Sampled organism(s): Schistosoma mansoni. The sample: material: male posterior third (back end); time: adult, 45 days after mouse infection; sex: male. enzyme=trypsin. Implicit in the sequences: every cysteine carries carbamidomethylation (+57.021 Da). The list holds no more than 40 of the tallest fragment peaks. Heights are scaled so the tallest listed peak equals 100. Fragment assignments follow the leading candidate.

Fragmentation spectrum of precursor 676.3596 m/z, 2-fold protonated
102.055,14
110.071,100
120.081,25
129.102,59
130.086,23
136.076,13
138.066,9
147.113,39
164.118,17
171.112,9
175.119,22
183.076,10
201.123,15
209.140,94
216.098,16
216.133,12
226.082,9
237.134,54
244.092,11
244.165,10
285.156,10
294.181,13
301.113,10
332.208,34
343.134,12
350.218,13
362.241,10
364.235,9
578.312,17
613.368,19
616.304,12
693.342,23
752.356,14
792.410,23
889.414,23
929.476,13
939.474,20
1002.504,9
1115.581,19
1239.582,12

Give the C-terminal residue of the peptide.
K, that is, lysine.

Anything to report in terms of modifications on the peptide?
Modifications to report: none.

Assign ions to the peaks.
147.11 = y1 +K | 294.18 = y2 +F | 752.36 = y6 | 889.41 = y7 +H | 1002.50 = y8 +L | 1115.58 = y9 +L | 237.13 = b2 +HV | 350.22 = b3 +L | 129.10 = y1-18 | 130.09 = y1-17 | 332.21 = b3-18 | 209.14 = a2 | 216.10 = TN internal | 226.08 = NE-18 internal | 244.09 = NE internal | 364.24 = LLH internal | 102.06 = E immonium | 110.07 = H immonium | 120.08 = F immonium

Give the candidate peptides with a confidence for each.
HVLLHTNNEFK (0.99)